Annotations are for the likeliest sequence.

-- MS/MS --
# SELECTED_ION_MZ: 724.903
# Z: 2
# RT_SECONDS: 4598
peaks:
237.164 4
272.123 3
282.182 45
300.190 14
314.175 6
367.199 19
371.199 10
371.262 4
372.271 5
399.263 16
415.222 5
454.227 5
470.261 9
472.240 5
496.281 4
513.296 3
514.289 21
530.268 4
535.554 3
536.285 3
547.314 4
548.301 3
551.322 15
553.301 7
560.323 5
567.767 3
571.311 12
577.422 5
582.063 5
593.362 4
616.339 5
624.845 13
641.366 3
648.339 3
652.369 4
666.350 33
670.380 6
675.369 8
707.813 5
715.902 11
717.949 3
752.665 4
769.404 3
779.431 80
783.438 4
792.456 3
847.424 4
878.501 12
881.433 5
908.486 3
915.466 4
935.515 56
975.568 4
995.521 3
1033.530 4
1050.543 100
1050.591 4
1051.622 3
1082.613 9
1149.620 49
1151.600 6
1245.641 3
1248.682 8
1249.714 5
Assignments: 1050.543 is y10, 779.431 is y7, 935.515 is y9, 1149.620 is y11, 282.182 is b3-H2O, 666.350 is y6, 514.289 is b5, 367.199 is y3, 399.263 is b4, 551.322 is y5, 300.190 is b3, 624.845 is y12^2, 571.311 is b6, 878.501 is y8, 715.902 is parent-H2O^2, 1082.613 is b11, 1248.682 is y12, 675.369 is y13^2, 553.301 is b6-H2O, 314.175 is internal VVD, 670.380 is b7, 415.222 is internal TVVD, 616.339 is y12-NH3^2, 652.369 is b7-H2O, 1033.530 is y10-NH3, 496.281 is b5-H2O, 272.123 is internal VDG, 648.339 is y6-H2O
Ranked matches:
1. VTVVDGVLDALYGK (99%)
Molecular formula: C66H109N15O21
Calculated monoisotopic mass: 1447.7922 Da
Intensity explained: 79%
Cleavages seen: 10 of 13
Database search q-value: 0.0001
Source protein: Apoptosis-associated speck-like protein containing a CARD (PYCARD, Q8HXK9)
Organism: Bos taurus
Measured neutral mass: 1447.791 Da

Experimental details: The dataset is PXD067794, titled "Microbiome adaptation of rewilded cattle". Source species: Bos taurus. The sample: material: feces; setting: rewilded free-ranging herd, forest and coastal foraging; extract: microbial cell protein, in-gel tryptic digest. Proteolytic enzyme: trypsin. Which instrument? timsTOF Pro.